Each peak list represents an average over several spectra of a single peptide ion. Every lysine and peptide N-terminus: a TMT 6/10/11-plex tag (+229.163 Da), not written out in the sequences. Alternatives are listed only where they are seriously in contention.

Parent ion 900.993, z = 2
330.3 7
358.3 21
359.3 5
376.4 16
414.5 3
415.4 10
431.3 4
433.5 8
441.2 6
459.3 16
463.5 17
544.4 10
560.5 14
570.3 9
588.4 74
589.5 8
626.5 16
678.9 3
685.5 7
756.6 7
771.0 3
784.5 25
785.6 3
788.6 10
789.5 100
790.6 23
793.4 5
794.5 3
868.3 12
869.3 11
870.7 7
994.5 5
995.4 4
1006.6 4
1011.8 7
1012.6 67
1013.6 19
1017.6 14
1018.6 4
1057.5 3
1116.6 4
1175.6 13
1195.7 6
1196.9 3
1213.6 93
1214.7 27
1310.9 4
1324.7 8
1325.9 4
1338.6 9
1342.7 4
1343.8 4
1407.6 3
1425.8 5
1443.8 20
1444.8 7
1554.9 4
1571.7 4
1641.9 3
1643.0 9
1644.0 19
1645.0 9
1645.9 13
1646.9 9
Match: QTEPVIDYYSK [confident]
Mods: only the fixed ones
Share of listed intensity explained: 77%
Bond coverage: 9 of 10
Order not fixed by the main ion series: I6-D7
Explained peaks:
330.3  a1
358.3  b1
376.4  y1
431.3  a2
441.2  b2-H2O
459.3  b2
463.5  y2
560.5  a3
570.3  b3-H2O
588.4  b3
589.5  b3 isotope
626.5  y3
685.5  b4
756.6  a5
784.5  b5
785.6  b5 isotope
789.5  y4
790.6  y4 isotope
994.5  b7-H2O
1012.6  b7
1013.6  b7 isotope
1017.6  y6
1018.6  y6 isotope
1116.6  y7
1175.6  b8
1195.7  y8-H2O
1213.6  y8
1214.7  y8 isotope
1324.7  y9-H2O
1342.7  y9
1343.8  y9 isotope
1407.6  b10-H2O
1443.8  y10
1444.8  y10 isotope

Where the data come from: Sample source (organism): Zea mays. Dissociation method: CID. The fragment scans are low resolution (about ±0.5 m/z).